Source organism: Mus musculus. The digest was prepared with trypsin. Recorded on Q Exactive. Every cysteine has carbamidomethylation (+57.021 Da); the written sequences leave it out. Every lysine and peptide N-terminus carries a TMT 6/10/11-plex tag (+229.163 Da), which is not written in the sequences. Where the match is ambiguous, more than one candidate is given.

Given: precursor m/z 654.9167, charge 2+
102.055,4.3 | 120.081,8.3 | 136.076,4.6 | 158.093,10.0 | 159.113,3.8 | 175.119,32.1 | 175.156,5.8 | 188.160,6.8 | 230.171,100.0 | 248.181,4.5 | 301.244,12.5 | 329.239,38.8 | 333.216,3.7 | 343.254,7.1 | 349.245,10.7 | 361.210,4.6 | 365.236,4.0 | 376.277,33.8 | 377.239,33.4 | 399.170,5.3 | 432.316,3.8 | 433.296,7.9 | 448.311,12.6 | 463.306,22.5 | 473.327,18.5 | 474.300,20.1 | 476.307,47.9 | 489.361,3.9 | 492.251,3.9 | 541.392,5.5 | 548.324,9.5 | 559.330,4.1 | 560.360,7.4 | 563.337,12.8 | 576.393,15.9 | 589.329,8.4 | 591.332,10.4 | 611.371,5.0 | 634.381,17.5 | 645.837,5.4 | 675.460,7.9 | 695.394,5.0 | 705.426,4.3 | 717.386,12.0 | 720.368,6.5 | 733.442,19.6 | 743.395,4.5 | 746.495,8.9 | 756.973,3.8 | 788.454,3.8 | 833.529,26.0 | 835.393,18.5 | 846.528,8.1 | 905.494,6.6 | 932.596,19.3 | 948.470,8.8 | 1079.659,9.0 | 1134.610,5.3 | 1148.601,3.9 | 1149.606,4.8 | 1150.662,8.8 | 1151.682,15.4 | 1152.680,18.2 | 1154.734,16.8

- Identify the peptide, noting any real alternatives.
  FVSAVLSK
Confidence in the match: almost certain, 99%
Alternatives: nothing close

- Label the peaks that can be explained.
  230.171 (cleaved tag), 476.307 (b2+), 376.277 (y1+), 377.239 (b1+), 833.529 (y6+), 463.306 (y2+), 733.442 (b5+), 932.596 (y7+), 634.381 (b4+), 576.393 (y3+), 563.337 (b3+), 448.311 (a2+), 349.245 (a1+), 746.495 (y5+), 120.081 (immonium F), 846.528 (b6+), 675.460 (y4+), 365.236 (y5-NH3++)
Probably co-isolated: MMLDDIVSR, 2+, precursor 654.85. Ions: 175.119 (y1+), 474.300 (y4+), 492.251 (b2+), 589.329 (y5+), 835.393 (b5+), 948.470 (b6+)